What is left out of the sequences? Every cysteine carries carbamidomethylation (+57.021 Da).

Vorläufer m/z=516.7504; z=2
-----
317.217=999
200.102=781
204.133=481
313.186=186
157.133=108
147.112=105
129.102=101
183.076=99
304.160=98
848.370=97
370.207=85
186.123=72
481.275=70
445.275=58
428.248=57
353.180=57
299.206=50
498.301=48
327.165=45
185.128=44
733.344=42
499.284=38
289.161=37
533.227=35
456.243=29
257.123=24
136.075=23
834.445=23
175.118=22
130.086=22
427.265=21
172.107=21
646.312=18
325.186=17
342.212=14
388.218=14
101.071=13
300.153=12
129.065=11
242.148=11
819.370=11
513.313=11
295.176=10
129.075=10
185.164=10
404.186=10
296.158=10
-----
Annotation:
* 157.133 = a2
* 848.370 = y7
* 185.128 = b2
* 733.344 = y6
* 289.161 = y2
* 533.227 = y4
* 175.118 = y1
* 646.312 = y5
* 300.153 = b3
* 404.186 = y3
Assignment: ALDSIEDNR (highly likely, 90%)
Mods: none; Chemical formula: C41H69N13O18; Monoisotopic mass: 1031.4884 Da; Error: -2.0 ppm; Backbone bonds with an ion: 7 of 8; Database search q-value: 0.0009; Neutral mass: 1031.486 Da; Stretches of unproven order: A1-L2

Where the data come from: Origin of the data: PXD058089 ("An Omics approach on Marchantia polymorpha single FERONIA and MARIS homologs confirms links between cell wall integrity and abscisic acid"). The sample under study is from Marchantia polymorpha. Sample details: run type: fraction series; material: thallus with rhizoids; pooled conditions: Tak-1, Tak-2, Mpfer-1, Mpmri-1; extract: strong cation exchange fractionation; fraction: SCX fraction 5. The peptides come from proteins digested with trypsin. Acquisition: HCD on Q Exactive Plus.